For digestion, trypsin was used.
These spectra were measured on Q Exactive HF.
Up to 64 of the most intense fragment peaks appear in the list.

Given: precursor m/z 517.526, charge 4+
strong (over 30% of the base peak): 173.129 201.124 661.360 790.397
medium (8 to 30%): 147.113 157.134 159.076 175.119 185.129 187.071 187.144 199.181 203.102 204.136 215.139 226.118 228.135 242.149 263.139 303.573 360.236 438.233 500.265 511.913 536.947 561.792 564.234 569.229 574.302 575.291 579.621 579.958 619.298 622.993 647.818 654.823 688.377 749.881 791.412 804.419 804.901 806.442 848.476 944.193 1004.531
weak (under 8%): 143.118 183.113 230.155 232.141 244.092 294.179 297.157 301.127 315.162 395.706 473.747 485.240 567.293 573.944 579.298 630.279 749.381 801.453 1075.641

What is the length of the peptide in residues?
Residues: 18.

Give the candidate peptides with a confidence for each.
SIIQQHNLETLESDVKGR [0.99]

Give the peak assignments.
173.129: a2 | 175.119: y1 | 183.113: b2-H2O | 201.124: b2 | 230.155: y4(2+) | 232.141: y2 | 360.236: y3 | 395.706: y7(2+) | 567.293: y10(2+) | 622.993: y16(3+) | 661.360: y6 | 749.381: y13(2+) | 749.881: y13(2+) iso1 | 790.397: y7 | 804.419: y14-H2O(2+) | 804.901: b14(2+) | 1004.531: y9

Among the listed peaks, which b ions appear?
b2 and b14.

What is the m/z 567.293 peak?
The m/z 567.293 peak is y10(2+), meaning the last 10 residues (ETLESDVKGR), charge 2+.

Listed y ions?
y1, y2, y3, y4, y6, y7, y9, y10, y13 and y16.

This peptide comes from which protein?
Phosphatidylinositol 4-phosphate 3-kinase C2 domain-containing subunit alpha (PIK3C2A, E1BE68), residues 859 to 876.